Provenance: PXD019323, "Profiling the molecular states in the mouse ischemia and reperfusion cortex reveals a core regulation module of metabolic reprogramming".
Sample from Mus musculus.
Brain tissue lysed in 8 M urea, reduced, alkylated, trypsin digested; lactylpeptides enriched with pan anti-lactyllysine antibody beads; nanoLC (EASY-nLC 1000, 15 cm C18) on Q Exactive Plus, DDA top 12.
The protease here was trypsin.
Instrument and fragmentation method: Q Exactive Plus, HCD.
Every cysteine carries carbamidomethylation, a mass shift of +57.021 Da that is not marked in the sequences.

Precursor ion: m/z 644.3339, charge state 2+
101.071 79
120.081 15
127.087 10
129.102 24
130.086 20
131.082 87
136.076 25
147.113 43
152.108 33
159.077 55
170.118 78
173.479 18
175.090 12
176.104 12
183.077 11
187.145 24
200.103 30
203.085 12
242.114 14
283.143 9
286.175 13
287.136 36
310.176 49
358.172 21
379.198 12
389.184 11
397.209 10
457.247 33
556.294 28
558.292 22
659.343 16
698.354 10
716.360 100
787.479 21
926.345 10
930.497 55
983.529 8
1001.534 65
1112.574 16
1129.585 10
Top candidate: SAQAK(hib)GTTFYK [fairly confident, 90%]
Modified residues: hydroxyisobutyrylation on K5
Formula: C58H90N14O19
Precursor error: +2.0 ppm
Share of listed intensity explained: 74%
Bond coverage: 9 of 10
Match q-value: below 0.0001
From protein: Proton-coupled zinc antiporter SLC30A9, mitochondrial (Slc30a9, Q5IRJ6)
Order not fixed by the main ion series: S1-A2
What each peak is: Imm-Q 101.071, Imm-F 120.081, y1-H2O+ 129.102, y1-NH3+ 130.086, a2+ 131.082, Imm-Y 136.076, y1+ 147.113, b2+ 159.077, internal AQ 200.103, internal AK(hib) 286.175, b3+ 287.136, y2+ 310.176, b4+ 358.172, y3+ 457.247, y9-H2O++ 556.294, y4+ 558.292, y5+ 659.343, y6-H2O+ 698.354, y6+ 716.360, y7+ 930.497, y8-H2O+ 983.529, y8+ 1001.534, y9-NH3+ 1112.574, y9+ 1129.585